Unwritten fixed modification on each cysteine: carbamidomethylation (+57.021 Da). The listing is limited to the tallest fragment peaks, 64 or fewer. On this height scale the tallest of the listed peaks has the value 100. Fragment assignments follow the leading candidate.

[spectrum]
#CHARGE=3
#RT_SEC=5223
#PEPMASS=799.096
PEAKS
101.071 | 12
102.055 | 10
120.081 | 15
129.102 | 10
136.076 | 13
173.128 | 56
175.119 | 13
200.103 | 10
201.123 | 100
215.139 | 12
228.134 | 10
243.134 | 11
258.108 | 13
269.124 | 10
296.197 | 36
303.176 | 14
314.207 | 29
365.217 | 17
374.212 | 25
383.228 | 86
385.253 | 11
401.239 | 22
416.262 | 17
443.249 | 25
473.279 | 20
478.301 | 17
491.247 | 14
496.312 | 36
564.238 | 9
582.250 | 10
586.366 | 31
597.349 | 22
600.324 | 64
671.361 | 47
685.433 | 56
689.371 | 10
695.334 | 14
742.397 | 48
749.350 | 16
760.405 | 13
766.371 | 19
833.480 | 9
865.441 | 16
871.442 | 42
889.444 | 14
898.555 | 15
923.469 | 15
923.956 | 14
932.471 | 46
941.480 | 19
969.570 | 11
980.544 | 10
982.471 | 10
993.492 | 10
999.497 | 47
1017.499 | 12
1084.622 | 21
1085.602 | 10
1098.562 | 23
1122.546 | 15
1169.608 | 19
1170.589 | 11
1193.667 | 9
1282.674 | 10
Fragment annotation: 102.055 = immonium E | 173.128 = a2 | 175.119 = y1 | 200.103 = AAG internal | 201.123 = b2 | 258.108 = GEA internal | 296.197 = b3-H2O | 303.176 = y3 | 314.207 = b3 | 374.212 = y4 | 443.249 = b4 | 473.279 = y5 | 586.366 = y6 | 685.433 = y7
First choice: VTIEPAAGGEATTLDANVVLVAAGR
Estimated probability: 0.99
Mods: none | Chemical formula: C103H175N29O36 | Theoretical neutral mass: 2394.2755 Da | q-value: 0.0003 | Protein match: Dihydrolipoyl dehydrogenase (AXG93_2015s1160, A0A176W2X0) | Protein positions: 302-326 | Order not fixed by the main ion series: V1-T2, P5-V18, A23-G24

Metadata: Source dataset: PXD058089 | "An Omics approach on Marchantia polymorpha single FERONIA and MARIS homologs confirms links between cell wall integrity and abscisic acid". The sample comes from Marchantia polymorpha. Recorded for this sample: run type: fraction series; material: thallus with rhizoids; pooled conditions: Tak-1, Tak-2, Mpfer-1, Mpmri-1; extract: strong cation exchange fractionation; fraction: SCX fraction 6. enzyme=trypsin. Which instrument and fragmentation? Q Exactive Plus and HCD.